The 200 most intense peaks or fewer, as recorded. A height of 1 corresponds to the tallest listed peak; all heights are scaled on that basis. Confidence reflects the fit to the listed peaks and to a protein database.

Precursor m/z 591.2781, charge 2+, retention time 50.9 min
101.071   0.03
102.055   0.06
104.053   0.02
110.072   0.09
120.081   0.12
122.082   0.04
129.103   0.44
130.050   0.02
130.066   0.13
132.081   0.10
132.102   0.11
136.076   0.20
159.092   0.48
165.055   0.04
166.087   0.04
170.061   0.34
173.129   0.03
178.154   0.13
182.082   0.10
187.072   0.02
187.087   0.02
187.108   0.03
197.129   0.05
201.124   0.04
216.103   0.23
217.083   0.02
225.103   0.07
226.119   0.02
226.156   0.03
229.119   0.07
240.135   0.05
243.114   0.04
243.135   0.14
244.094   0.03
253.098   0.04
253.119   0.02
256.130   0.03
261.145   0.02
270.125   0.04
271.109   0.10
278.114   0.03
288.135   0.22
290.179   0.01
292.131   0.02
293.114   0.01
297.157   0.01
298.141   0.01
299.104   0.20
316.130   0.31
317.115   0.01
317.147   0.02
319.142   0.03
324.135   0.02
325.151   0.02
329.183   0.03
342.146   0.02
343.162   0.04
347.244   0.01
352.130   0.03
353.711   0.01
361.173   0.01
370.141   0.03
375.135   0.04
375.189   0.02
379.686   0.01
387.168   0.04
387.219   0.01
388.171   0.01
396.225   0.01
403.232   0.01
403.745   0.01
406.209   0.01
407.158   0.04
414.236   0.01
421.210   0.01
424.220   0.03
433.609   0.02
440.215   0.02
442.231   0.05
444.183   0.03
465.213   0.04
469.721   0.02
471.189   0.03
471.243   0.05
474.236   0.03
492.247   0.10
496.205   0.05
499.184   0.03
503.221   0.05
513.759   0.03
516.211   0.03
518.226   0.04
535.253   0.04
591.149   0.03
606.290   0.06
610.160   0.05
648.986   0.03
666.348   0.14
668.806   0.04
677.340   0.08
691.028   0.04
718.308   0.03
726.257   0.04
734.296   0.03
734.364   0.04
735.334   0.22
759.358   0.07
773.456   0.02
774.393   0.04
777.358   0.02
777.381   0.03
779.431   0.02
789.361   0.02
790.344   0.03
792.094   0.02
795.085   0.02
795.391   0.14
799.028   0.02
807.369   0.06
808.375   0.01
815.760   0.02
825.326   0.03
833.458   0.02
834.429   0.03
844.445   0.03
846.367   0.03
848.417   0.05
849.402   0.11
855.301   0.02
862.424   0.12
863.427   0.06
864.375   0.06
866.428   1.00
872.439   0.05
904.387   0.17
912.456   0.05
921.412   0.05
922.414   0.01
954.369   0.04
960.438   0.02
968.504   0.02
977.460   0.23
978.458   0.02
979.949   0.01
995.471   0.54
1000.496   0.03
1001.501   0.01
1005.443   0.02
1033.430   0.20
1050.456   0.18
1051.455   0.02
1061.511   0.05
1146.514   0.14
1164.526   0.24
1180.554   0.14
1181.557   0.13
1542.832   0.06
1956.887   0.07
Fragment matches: 102.055 imm(E), 132.102 y1, 136.076 imm(Y), 159.092 imm(W), 243.135 y2-H2O, 244.094 internal NE, 261.145 y2, 278.114 internal YN, 288.135 a2, 316.130 b2, 329.183 internal AEK, 375.189 y3, 387.168 b3, 388.171 b3 M+1, 406.209 internal KYN, 407.158 internal YNE, 421.210 internal EKY, 492.247 internal AEKY, 516.211 b4, 535.253 internal EKYN, 666.348 y5, 777.381 y6-H2O, 789.361 b6-H2O, 790.344 b6-NH3, 795.391 y6, 807.369 b6, 808.375 b6 M+1, 848.417 y7-H2O, 849.402 y7-NH3, 866.428 y7, 904.387 b7-NH3, 921.412 b7, 922.414 b7 M+1, 977.460 y8-H2O, 978.458 y8-H2O M+1, 995.471 y8, 1033.430 b8-NH3, 1050.456 b8, 1051.455 b8 M+1, 1181.557 precursor
Candidate: WEAEKYNEI (secure, 99%)
Mods: none
Molecular formula: C54H76N12O18
Calculated monoisotopic mass: 1180.5401 Da
Precursor mass error: +1.3 ppm
Share of listed intensity explained: 46%
From protein: Myomegalin (PDE4DIP, Q5VU43)
Location: 421-429
Species: Homo sapiens
Neutral mass: 1180.542 Da

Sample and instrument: Origin (species): Homo sapiens. Sample details: strain: ECN90 beta-cell line; material: pancreatic beta cells; treatment: interferon-alpha; fraction: even HPLC fractions pool. The spectra come from peptides that were not subjected to protease digestion. The instrument was Q Exactive HF.